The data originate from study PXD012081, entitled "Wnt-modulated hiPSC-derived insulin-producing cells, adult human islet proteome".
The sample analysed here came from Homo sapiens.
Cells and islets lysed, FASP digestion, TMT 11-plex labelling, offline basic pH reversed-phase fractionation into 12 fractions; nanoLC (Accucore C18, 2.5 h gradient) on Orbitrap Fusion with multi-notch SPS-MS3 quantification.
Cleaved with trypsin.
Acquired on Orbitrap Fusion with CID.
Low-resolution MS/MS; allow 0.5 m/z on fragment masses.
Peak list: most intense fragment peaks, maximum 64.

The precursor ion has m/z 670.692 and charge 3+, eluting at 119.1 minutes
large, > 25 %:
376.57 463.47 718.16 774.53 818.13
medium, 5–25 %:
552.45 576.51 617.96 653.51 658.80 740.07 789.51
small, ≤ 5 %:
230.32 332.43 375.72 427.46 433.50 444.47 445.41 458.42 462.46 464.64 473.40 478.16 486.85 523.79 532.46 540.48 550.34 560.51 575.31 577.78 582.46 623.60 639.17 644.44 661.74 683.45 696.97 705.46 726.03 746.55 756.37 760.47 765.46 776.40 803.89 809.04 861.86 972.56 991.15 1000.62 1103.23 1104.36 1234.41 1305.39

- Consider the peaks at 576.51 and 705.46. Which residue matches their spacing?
  The gap is 128.95, which matches glutamate (E), residue mass 129.04.

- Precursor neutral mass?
  Multiplying (m/z − 1.00728) by 3 gives a neutral mass of 2009.054 Da.

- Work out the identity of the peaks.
  376.57: y1; 444.47: b2; 445.41: b2 M+1; 463.47: y2; 464.64: y2 M+1; 486.85: b7++; 552.45: b8++; 576.51: y3; 617.96: b9++; 653.51: b10++; 705.46: y4; 718.16: b11++; 774.53: b12++; 776.40: y5; 809.04: b13-H2O++; 818.13: b13++; 972.56: b7

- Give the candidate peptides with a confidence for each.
  [+229.1629]-TLPSQSEMMAEISK[+229.1629] (confidence 99%)

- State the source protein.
  Flavin-containing monooxygenase 5 (FMO5, P49326), residues 398 to 411.

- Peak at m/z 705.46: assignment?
  At m/z 705.46 the ion is y4, which denotes the last 4 residues (EISK), charge 1+.

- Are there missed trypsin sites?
  No site was missed.

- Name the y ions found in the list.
  y1, y2, y3, y4 and y5.